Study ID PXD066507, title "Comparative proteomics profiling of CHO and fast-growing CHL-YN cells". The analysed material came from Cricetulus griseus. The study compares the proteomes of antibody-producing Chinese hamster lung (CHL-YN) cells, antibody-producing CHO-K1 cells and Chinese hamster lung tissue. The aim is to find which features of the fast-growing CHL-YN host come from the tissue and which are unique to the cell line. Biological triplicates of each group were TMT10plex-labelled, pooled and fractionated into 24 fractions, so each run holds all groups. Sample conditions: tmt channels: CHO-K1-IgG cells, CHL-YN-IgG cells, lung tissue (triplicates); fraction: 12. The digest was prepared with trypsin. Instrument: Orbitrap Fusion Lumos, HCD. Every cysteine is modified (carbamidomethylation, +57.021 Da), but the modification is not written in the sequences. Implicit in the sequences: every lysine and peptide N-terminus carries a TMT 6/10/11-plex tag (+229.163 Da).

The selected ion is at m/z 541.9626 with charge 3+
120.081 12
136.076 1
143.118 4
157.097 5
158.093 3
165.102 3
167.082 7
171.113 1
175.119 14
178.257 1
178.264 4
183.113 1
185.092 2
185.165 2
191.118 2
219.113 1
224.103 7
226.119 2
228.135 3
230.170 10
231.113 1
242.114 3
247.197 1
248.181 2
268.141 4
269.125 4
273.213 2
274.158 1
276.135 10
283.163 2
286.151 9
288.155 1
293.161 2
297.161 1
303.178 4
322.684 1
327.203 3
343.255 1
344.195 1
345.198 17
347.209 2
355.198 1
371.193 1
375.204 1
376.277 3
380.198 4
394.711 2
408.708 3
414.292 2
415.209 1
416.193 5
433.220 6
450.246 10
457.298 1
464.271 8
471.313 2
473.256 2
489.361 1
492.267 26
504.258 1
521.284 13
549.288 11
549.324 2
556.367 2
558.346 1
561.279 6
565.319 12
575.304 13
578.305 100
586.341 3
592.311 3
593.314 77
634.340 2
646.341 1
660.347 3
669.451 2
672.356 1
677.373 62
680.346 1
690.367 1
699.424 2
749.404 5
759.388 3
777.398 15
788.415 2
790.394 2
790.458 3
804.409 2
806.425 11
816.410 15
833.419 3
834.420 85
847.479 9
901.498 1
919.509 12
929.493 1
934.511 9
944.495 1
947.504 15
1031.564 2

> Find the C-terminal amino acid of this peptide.
That is arginine (R).

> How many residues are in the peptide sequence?
Peptide length = 13 residues.

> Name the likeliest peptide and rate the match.
* DFTPSGIVGAFQR [99%]

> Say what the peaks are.
* 120.081 = immonium F
* 143.118 = internal-GI-28
* 157.097 = internal-VG
* 158.093 = y1-17
* 167.082 = internal-PS-18
* 171.113 = internal-GI
* 175.119 = y1
* 185.092 = internal-PS
* 191.118 = internal-AF-28
* 219.113 = internal-AF
* 224.103 = internal-PSG-18
* 228.135 = internal-VGA
* 230.170 = tag ion
* 242.114 = internal-PSG
* 276.135 = internal-FQ
* 286.151 = y2-17
* 303.178 = y2
* 327.203 = internal-GIVG
* 345.198 = b1
* 355.198 = internal-PSGI
* 375.204 = internal-VGAF
* 433.220 = y3-17
* 450.246 = y3
* 464.271 = a2
* 492.267 = b2
* 504.258 = y4-17
* 521.284 = y4
* 561.279 = y5-17
* 565.319 = a3
* 575.304 = b3-18
* 578.305 = y5
* 593.314 = b3
* 660.347 = y6-17
* 672.356 = b4-18
* 677.373 = y6
* 690.367 = b4
* 749.404 = a5
* 759.388 = b5-18
* 777.398 = b5
* 790.458 = y7
* 806.425 = a6
* 816.410 = b6-18
* 834.420 = b6
* 847.479 = y8
* 919.509 = a7
* 929.493 = b7-18
* 934.511 = y9
* 947.504 = b7
* 1031.564 = y10

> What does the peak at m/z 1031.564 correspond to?
You are looking at y10 at m/z 1031.564, which corresponds to the last 10 residues (PSGIVGAFQR), charge 1+.